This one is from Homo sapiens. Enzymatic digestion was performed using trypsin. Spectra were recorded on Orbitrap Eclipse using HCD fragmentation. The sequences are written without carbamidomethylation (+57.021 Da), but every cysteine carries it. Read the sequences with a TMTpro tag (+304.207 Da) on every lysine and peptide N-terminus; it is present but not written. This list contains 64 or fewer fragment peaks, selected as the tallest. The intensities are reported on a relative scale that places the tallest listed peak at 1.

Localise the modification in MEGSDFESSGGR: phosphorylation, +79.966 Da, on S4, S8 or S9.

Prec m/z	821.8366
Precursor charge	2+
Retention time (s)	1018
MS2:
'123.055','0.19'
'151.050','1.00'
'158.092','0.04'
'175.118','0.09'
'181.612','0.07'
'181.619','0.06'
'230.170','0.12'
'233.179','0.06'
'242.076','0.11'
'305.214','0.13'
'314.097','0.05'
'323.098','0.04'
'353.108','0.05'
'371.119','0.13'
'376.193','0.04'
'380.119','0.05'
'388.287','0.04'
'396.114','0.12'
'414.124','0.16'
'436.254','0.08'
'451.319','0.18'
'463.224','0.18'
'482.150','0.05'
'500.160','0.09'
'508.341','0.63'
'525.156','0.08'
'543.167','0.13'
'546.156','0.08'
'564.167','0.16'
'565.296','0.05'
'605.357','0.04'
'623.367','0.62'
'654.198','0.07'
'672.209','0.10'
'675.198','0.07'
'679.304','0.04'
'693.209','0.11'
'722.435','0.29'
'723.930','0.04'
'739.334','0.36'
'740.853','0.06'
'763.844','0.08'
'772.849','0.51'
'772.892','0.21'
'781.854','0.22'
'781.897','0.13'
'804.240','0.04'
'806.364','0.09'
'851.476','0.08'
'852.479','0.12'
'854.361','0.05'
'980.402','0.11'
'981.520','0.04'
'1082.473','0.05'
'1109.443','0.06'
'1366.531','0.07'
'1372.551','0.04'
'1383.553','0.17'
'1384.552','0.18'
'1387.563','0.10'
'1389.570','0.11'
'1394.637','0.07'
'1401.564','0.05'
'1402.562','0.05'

Take y5 at 463.224, y7 at 739.334 and y8 at 854.361: this evidence fits S4 and not S8. A fit to y5 at 463.224, y7 at 739.334 and y8 at 854.361 is obtained with S4 and not with S9. site: S4 | peptide: MEGS(ph)DFESSGGR.

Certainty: 0.99
Explained peaks: 175.118 -> y1 | 376.193 -> y4 | 463.224 -> y5 | 739.334 -> y7 | 854.361 -> y8 | 436.254 -> b1 | 565.296 -> b2 | 158.092 -> y1-NH3 | 980.402 -> y10-H3PO4 | 1109.443 -> y11-H3PO4 | 806.364 -> b5-H3PO4 | 1082.473 -> b7-H3PO4 | 772.849 -> precursor-H3PO4 2+ | 305.214 -> intact tag